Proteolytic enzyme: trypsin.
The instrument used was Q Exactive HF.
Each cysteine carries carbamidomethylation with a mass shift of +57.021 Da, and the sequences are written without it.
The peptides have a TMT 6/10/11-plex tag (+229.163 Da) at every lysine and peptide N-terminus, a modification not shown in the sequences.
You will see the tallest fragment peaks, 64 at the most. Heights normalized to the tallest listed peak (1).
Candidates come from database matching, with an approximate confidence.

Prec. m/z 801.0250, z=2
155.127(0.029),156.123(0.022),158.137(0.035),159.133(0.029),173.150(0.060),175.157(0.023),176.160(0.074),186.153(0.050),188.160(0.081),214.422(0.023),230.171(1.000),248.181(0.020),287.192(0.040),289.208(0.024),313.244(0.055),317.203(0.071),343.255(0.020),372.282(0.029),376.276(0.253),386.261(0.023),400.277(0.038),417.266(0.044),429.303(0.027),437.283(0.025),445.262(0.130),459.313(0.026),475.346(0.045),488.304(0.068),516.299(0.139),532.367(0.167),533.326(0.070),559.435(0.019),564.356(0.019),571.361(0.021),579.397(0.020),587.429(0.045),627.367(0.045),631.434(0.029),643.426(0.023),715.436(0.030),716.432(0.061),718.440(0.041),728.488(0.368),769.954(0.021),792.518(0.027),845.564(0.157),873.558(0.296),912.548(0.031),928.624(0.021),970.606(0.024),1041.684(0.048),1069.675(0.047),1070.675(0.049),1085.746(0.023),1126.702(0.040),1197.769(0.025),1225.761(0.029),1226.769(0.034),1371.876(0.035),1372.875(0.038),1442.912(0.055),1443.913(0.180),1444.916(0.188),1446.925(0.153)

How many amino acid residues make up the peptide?
9 amino acid residues.

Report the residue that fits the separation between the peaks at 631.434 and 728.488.
Gap: 97.054 | Match: proline (P) | Residue mass: 97.053

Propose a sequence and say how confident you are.
SQAKPVGVK [confident, 99%]

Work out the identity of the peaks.
376.276 = y1, 475.346 = y2, 532.367 = y3, 631.434 = y4, 728.488 = y5, 1085.746 = y6, 317.203 = b1, 445.262 = b2, 516.299 = b3, 873.558 = b4, 437.283 = b4^2+, 970.606 = b5, 1069.675 = b6, 1126.702 = b7, 1225.761 = b8, 289.208 = a1, 417.266 = a2, 488.304 = a3, 845.564 = a4, 1041.684 = a6, 1197.769 = a8, 230.171 = cleaved tag, 1070.675 = b6 13C, 1226.769 = b8 13C

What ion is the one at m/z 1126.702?
That peak, m/z 1126.702, is b7: the first 7 residues (SQAKPVG), charge 1+.